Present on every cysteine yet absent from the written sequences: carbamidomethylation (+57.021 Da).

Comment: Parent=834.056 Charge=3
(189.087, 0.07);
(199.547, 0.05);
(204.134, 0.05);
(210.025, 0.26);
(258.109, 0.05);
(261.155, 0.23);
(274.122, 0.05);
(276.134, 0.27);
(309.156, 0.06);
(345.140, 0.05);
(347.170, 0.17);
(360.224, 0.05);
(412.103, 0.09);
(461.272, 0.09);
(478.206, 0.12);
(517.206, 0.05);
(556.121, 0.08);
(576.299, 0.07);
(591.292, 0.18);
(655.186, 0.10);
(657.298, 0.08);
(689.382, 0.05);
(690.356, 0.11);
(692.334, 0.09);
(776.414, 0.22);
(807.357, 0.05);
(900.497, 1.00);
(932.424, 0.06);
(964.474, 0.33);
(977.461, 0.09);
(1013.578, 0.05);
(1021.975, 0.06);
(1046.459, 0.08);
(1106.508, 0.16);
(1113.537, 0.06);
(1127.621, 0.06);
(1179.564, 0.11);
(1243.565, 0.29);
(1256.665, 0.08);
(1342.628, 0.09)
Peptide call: TSSNPPNYNAFQSQGMSLDTVGGK, probability 0.90
Calculated mass: 2499.1336 Da
Share of listed intensity explained: 32%
Bonds covered: 11 of 23
Protein: Ubiquitin associated protein 2 (A0A5K4F6F3)
Protein positions: 761-784
Organism: Schistosoma mansoni
Neutral mass: 2499.146 Da
Labelled peaks: 204.13 = y2, 261.16 = y3, 360.22 = y4, 461.27 = y5, 576.30 = y6, 689.38 = y7, 776.41 = y8, 964.47 = y10, 1179.56 = y12, 189.09 = b2, 1046.46 = b10, 258.11 = b3-H2O, 309.16 = NPP internal, 347.17 = AFQ internal, 657.30 = PPNYNA internal

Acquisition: Organism of origin: Schistosoma mansoni. Experimental condition: material: esophageal fragment; time: adult, 45 days after mouse infection. The protease used was trypsin.